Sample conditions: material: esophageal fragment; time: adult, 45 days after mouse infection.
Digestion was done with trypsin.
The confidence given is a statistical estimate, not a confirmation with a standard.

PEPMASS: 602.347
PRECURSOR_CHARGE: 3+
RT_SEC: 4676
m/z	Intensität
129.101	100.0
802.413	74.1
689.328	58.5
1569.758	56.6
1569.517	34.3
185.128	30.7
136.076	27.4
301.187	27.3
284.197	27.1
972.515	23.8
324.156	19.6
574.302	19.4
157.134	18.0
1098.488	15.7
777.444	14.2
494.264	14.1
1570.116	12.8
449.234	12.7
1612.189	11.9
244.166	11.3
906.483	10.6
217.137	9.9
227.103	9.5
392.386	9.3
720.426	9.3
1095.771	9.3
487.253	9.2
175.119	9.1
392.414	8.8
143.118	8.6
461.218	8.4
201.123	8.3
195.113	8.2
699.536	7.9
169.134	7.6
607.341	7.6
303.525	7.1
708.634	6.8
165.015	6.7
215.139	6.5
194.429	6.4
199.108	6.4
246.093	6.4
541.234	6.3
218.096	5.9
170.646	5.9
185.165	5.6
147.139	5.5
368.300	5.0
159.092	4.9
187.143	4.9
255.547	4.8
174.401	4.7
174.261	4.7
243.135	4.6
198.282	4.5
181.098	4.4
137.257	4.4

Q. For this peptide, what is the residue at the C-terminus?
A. Lysine, symbol K.

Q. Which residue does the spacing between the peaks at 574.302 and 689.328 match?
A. Delta = 115.026; match: aspartate (D) (residue mass 115.027).

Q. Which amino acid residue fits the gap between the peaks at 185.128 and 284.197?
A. The peaks are 99.069 apart, matching valine (V) with residue mass 99.068.

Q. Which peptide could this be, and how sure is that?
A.
  LAVLPPELGILDLC[+57.0215]GPK (99%)

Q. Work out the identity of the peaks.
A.
129.101	y1-18
157.134	a2
185.128	b2
244.166	y2
284.197	b3
301.187	y3
324.156	internal-PPE
461.218	y4
494.264	internal-PPELG
574.302	y5
607.341	internal-PPELGI
689.328	y6
720.426	b7
802.413	y7
972.515	y9

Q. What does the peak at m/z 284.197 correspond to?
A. The peak at m/z 284.197 is b3: the first 3 residues (LAV), charge 1+.

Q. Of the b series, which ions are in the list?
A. b2, b3 and b7.

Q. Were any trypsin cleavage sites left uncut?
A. Missed sites: 0.